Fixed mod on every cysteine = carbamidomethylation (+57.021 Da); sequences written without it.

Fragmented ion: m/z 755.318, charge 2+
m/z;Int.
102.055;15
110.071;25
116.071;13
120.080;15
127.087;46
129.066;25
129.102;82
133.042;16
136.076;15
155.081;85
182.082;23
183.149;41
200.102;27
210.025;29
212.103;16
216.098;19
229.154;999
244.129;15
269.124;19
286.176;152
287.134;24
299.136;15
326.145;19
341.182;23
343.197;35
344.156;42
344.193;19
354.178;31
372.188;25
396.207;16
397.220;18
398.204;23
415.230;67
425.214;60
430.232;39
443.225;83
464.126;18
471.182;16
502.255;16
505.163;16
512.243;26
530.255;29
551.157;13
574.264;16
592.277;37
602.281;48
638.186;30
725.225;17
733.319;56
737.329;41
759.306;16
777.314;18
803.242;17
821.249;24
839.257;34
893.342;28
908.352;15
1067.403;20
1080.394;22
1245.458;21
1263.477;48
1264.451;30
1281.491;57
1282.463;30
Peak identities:
y2 +PL: 229.154
y3 +G: 286.176
y4 +G: 343.197
y5 +S: 430.232
y7 +GD: 602.281
y8 +M: 733.319
y9 +C: 893.342
y11 +SS: 1067.403
b2 +AG: 129.066
b3 +A: 200.102
b4 +S: 287.134
b5 +G: 344.156
b6 +V: 443.225
b7 +S: 530.255
b9 +SC: 777.314
b10 +M: 908.352
b12 +GD: 1080.394
b15 +SGG: 1281.491
b4-H2O: 269.124
b5-H2O: 326.145
b6-H2O: 425.214
b7-H2O: 512.243
b9-H2O: 759.306
b15-H2O: 1263.477
a6: 415.230
GP-CO internal: 127.087
GP internal: 155.081
GGP internal: 212.103
GAS internal: 216.098
SGV internal: 244.129
SGGP internal: 299.136
CMGD internal: 464.126
C(cam) immonium: 133.042
Rank 1: AGASGVSSCMGDSGGPL, probability 99%
PTMs: only the fixed ones
Calculated monoisotopic mass: 1508.6235 Da
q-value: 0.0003
Measured neutral mass: 1508.621 Da

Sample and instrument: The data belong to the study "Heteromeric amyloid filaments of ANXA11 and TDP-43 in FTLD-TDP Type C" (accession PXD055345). Derived from Homo sapiens. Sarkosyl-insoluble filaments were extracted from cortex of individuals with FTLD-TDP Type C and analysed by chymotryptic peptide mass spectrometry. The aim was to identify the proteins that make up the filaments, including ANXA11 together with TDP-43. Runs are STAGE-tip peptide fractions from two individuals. Conditions of this sample: material: prefrontal cortex, sarkosyl-insoluble filament extract; clinical group: FTLD-TDP type C; extract: sarkosyl-insoluble, chymotrypsin digest; fraction: 1. Proteins were digested with chymotrypsin. The peptide ions were fragmented by HCD; the mass spectrometer was Q Exactive Plus.